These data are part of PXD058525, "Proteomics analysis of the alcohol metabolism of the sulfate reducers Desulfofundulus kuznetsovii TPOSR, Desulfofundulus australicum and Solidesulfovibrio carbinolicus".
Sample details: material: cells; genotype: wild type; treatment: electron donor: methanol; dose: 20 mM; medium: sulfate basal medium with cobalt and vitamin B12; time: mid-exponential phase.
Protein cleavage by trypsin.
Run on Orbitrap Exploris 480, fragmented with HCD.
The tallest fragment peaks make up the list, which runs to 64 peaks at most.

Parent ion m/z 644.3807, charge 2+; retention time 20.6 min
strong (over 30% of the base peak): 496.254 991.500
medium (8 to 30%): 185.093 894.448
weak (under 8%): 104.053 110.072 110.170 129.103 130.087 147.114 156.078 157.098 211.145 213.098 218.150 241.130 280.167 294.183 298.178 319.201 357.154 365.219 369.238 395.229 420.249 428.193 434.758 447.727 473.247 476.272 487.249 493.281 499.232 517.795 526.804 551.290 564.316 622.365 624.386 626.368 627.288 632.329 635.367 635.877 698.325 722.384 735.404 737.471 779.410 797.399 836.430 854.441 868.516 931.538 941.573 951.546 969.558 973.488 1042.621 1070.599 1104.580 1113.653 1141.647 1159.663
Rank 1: TRVPVALMTTAK (prob. 0.99)
Chemical formula: C56H102N16O16S
Calculated monoisotopic mass: 1286.7380 Da
Precursor error: +6.8 ppm
Intensity explained: 23%
Bond coverage: 8 of 11
Precursor neutral mass: 1286.747 Da
Fragment annotation: 737.471 -> b7, 635.367 -> parent-18^2+, 147.114 -> y1, 868.516 -> b8, 218.150 -> y2, 1141.647 -> b11, 129.103 -> y1-18, 624.386 -> b6, 526.804 -> b10-18^2+, 635.877 -> parent-17^2+, 1070.599 -> b10, 969.558 -> b9, 420.249 -> y4, 931.538 -> y9, 104.053 -> Imm-M, 319.201 -> y3, 434.758 -> b8^2+, 130.087 -> y1-17, 369.238 -> b7^2+, 1113.653 -> a11, 241.130 -> b2-17, 551.290 -> y5, 735.404 -> y7, 476.272 -> b9-18^2+, 951.546 -> b9-18
Further peaks fit a co-eluting peptide: SPIPPVAQAASGGH [z=2] - 156.078 -> y1, 185.093 -> b2, 213.098 -> y2, 298.178 -> b3, 357.154 -> y4, 395.229 -> b4, 428.193 -> y5, 499.232 -> y6, 627.288 -> y7, 698.325 -> y8, 797.399 -> y9, 894.448 -> y10, 991.500 -> y11, 1104.580 -> y12